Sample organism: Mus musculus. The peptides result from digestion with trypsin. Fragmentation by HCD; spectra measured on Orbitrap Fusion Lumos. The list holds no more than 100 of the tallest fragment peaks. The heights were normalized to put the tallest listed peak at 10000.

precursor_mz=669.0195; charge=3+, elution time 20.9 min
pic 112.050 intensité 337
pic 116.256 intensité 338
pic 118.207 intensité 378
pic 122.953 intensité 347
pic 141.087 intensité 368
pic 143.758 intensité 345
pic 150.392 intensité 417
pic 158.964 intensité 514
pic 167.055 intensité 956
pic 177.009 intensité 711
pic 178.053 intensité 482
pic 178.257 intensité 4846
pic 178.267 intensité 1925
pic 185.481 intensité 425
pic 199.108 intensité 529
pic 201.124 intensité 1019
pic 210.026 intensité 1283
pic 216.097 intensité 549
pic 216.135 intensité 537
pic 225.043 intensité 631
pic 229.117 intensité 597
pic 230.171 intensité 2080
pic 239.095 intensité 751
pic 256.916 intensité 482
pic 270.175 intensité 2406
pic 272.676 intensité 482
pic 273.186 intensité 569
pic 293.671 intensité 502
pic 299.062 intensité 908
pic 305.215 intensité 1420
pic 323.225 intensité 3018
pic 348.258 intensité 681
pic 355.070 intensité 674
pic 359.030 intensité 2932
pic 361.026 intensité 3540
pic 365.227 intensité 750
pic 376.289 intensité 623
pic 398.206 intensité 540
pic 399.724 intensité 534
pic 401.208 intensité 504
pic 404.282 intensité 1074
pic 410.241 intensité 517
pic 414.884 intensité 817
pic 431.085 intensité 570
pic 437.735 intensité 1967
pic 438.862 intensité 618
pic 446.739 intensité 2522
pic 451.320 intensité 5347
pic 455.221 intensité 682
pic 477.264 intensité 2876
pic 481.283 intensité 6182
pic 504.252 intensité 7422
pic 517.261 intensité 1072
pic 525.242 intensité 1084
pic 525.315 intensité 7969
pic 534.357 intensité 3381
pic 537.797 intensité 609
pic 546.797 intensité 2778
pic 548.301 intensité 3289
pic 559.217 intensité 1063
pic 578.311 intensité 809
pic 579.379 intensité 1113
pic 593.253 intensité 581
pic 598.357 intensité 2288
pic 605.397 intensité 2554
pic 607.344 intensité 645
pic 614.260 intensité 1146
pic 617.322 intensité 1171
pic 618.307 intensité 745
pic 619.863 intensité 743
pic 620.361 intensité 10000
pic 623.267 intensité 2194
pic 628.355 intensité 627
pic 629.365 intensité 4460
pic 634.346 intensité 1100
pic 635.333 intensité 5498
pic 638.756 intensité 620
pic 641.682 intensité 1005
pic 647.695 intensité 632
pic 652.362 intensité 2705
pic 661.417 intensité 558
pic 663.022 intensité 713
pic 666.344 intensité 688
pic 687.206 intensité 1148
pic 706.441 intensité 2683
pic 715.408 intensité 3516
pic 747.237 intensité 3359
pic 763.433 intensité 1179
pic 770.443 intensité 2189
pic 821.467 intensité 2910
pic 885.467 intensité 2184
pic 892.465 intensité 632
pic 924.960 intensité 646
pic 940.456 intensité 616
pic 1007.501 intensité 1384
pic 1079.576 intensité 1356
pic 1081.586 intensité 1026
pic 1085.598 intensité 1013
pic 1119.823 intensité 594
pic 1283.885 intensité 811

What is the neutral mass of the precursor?
2004.037 Da, i.e. (m/z − 1.00728) × 3.

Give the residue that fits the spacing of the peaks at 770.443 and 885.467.
Observed 115.024, residue mass 115.027, matched to aspartate (D).

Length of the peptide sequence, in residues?
13 amino acid residues.

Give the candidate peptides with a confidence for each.
GDASK[TMTpro]EDIDTAM[Oxidation]K[TMTpro]
Probability: 0.99

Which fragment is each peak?
451.32 = y1; 598.36 = y2; 770.44 = y4; 885.47 = y5; 763.43 = b5; 892.47 = b6; 446.74 = b6^2; 1007.50 = b7; 504.25 = b7^2; 618.31 = b9^2; 534.36 = y2-CH4SO; 605.40 = y3-CH4SO; 652.36 = y3-NH3; 706.44 = y4-CH4SO; 821.47 = y5-CH4SO; 437.74 = b6-H2O^2; 216.10 = a3; 663.02 = prec-H2O^3; 305.22 = intact tag

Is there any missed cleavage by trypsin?
Number missed: 1, directly after K5.

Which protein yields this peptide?
Hydroxyacyl-coenzyme A dehydrogenase, mitochondrial (Hadh, Q61425), residues 237 to 249.